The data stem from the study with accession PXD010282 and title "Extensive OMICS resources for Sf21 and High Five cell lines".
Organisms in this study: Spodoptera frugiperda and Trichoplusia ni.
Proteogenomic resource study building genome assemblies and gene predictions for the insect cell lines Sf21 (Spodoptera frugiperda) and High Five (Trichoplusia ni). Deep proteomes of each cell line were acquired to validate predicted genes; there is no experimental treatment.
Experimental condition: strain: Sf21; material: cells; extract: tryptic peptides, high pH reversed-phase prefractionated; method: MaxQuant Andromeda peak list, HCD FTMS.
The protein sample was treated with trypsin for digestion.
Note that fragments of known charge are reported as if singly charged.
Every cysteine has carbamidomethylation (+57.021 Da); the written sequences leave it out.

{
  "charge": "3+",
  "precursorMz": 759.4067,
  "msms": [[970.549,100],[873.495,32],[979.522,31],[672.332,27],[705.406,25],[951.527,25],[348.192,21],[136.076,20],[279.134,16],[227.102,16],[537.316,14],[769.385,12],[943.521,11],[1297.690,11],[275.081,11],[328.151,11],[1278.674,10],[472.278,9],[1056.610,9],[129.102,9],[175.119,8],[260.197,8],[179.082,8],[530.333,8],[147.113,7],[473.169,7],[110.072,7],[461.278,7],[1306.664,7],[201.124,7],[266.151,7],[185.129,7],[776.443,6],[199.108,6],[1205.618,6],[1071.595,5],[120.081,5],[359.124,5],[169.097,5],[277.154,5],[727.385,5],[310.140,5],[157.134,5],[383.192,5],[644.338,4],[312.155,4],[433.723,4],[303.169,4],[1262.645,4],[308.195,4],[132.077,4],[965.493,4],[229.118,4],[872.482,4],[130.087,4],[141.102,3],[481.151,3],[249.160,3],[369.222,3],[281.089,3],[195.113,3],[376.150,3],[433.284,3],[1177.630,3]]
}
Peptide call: SRAEVEPPLPETPPAPAPAPPR [0.99]
PTMs: none
Formula: C102H162N28O31
Matched intensity: 63%
Annotation:
internal-PA-CO	141.102
internal-PA	169.097
y(1)	175.119
internal-PP	195.113
internal-TP	199.108
internal-EV-CO	201.124
internal-EP	227.102
internal-EV	229.118
internal-PPA	266.151
internal-PPL	308.195
internal-PET-H2O	310.140
internal-PET	328.151
y(3)	369.222
b(8)++	433.723
y(5)	537.316
a(6)	644.338
b(6)	672.332
y(7)	705.406
b(7)	769.385
y(8)	776.443
y(9)	873.495
a(9)	951.527
y(10)	970.549
b(9)	979.522
y(11)	1071.595
a(11)	1177.630
b(11)	1205.618
a(12)	1278.674
y(13)	1297.690
b(12)	1306.664